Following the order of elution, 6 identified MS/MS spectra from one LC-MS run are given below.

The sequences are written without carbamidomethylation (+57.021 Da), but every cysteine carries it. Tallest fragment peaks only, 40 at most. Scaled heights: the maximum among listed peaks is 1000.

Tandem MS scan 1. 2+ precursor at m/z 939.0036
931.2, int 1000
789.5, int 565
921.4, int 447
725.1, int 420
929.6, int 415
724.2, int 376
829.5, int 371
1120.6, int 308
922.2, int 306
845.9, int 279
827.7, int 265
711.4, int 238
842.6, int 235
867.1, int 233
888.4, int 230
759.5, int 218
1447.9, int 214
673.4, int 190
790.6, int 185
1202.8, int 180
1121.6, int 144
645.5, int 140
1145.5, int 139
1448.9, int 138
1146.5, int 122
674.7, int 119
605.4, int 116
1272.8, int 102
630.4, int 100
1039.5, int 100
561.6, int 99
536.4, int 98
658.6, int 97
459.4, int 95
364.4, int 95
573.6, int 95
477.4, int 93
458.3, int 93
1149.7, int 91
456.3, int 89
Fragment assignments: precursor-H2O(2+) (929.6), y6 (673.4), b5 (605.4), y11 (1272.8), b4-H2O (459.4), b3 (364.4), b4 or y4 (477.4), y8(2+) (458.3)
What it could be:
#1 HIILQNNENKPVTNSR | fairly confident, 90%
Matched intensity: 14%

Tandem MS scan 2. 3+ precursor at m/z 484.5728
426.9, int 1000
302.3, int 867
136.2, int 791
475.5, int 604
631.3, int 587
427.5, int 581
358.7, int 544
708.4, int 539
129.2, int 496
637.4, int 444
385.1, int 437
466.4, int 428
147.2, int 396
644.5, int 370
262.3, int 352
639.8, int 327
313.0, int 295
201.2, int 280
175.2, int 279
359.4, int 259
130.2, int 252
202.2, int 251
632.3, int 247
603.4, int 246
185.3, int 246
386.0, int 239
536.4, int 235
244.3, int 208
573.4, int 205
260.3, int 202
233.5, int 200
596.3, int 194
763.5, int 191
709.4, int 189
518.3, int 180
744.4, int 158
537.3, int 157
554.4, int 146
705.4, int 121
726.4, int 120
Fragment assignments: immonium Y (136.2), b5 (631.3), y6 (708.4), y1-H2O (129.2), y5 (637.4), y1 (147.2), b11-H2O(2+) or y11(2+) (644.5), b5 iso1 (632.3), a5 (603.4), y4 (536.4), y2 (260.3), y6 iso1 (709.4), b4 (518.3), b6 (744.4), b6-H2O (726.4)
What it could be:
#1 YCHGLLATM[Oxidation]ELK | confident, 99%
Matched intensity: 38%

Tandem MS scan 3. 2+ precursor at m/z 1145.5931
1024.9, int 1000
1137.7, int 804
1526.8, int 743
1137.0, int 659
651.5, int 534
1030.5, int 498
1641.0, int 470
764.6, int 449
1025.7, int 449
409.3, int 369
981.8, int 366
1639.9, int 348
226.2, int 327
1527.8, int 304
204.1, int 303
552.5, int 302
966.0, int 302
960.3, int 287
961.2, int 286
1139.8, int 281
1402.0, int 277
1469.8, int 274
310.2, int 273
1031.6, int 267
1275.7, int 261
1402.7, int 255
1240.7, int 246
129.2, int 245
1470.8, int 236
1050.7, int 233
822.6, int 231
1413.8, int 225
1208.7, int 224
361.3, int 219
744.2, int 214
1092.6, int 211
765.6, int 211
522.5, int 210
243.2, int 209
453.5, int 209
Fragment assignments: y20(2+) (1024.9), b12 (1137.7), y15 (1526.8), precursor-H2O(2+) (1137.0), b6 (651.5), b7 (764.6), y16 (1639.9), b2-NH3 (226.2), y15 iso1 (1527.8), b5 (552.5), y14 (1469.8), y11 (1240.7), y1-H2O (129.2), y14 iso1 (1470.8), b11 (1050.7), y7 (822.6), b13 (1208.7), y3 (361.3), b7 iso1 (765.6), b2 (243.2), b4 (453.5)
What it could be:
#1 NKPLVVIGGGDSAMEEANFLTK | confident, 99%
Matched intensity: 58%

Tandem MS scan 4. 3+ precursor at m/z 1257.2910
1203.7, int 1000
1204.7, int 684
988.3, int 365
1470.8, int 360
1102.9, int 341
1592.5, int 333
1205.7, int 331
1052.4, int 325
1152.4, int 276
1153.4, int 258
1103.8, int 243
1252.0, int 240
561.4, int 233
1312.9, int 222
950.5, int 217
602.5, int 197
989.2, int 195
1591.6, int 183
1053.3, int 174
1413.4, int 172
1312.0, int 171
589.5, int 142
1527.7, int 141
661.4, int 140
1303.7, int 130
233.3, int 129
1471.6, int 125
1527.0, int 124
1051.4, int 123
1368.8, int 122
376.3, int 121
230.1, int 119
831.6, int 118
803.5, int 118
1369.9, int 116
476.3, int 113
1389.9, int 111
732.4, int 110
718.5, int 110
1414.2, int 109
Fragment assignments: y12 (1203.7), y12 iso1 (1204.7), y20(2+) (988.3), y22(2+) (1102.9), y21(2+) (1052.4), y23(2+) (1152.4), a6 (561.4), y9 (950.5), y12(2+) (602.5), y31(2+) (1591.6), y26(2+) (1312.0), b6 (589.5), y6 (661.4), a2 (233.3), y30(2+) (1527.0), b3 (376.3), b8 (831.6), y8 (803.5), y14 (1389.9), y7 (732.4), b7 (718.5)
What it could be:
#1 FLDGGVELDSDGYVVTKPGTTQTSVPGVFAAGDVQDK | fairly confident, 90%
Matched intensity: 59%

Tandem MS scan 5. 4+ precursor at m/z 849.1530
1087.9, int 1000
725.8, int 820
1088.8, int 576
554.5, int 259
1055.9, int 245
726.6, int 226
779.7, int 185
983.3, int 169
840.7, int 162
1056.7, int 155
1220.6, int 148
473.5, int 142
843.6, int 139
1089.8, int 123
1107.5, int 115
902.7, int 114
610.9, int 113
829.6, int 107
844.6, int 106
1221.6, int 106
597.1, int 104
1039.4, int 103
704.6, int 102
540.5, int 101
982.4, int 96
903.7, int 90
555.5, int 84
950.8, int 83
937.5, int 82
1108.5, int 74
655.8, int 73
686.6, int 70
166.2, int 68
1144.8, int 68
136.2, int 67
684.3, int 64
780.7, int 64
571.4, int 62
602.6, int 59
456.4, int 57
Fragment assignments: y18(2+) (1087.9), y18(3+) (725.8), b10(2+) (554.5), y13(2+) (779.7), b11 (1220.6), b10 (1107.5), y15(2+) (902.7), b11(2+) (610.9), b11 iso1 (1221.6), y17(2+) (1039.4), y16(2+) (982.4), b10 iso1 (1108.5), y11(2+) (686.6), y2(2+) (166.2)
What it could be:
#1 M[Oxidation]DNCKPCGGAIPLCM[Oxidation]VGEFNLPLDIIDRR | fairly confident, 90%
Matched intensity: 50%
Organism: Arabidopsis thaliana

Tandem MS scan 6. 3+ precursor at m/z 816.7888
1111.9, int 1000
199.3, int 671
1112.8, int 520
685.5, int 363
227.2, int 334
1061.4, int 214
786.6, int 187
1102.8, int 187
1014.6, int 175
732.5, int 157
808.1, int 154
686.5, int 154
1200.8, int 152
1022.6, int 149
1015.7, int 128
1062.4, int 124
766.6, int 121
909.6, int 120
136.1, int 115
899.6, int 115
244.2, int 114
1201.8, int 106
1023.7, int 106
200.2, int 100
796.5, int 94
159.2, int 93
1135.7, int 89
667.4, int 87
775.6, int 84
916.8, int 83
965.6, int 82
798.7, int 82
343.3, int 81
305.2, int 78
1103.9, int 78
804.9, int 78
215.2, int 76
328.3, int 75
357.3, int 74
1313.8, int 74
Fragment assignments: y21(2+) (1111.9), a2 (199.3), y7 (685.5), b2 (227.2), y20(2+) (1061.4), y8 (786.6), y21-H2O(2+) (1102.8), y10 (1014.6), y7 iso1 (686.5), y11 (1200.8), b10 (1022.6), y10 iso1 (1015.7), b14-H2O(2+) (766.6), b9 (909.6), y9 (899.6), y11 iso1 (1201.8), b10 iso1 (1023.7), immonium W (159.2), b11 (1135.7), b14(2+) (775.6), y7(2+) (343.3), y3 (305.2), b3 (328.3), a4 (357.3), y12 (1313.8)
What it could be:
#1 LITGGTDNHLLLWDLTPLGLTGK | confident, 99%
Matched intensity: 72%

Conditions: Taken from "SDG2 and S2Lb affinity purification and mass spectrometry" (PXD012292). Species sampled: Arabidopsis thaliana. Affinity purification-mass spectrometry was used to identify proteins interacting with the Arabidopsis histone H3K4 methyltransferase SDG2 and the COMPASS-like subunit S2Lb. Immunoprecipitates from myc-SDG2 and S2Lb-GFP expressing seedlings were compared with wild-type seedling controls across biological replicates. Anti-GFP or anti-MYC trap immunoprecipitation from 10-day-old seedlings in modified RIPA buffer; single SDS-PAGE gel slice, in-gel trypsin/LysC digestion; nanoLC C18 100-min gradient on Orbitrap Fusion, HCD MS/MS in ion trap. Protease used: trypsin. The measurements were made on Orbitrap Fusion. Fragments were measured at unit resolution, so match them within 0.5 m/z.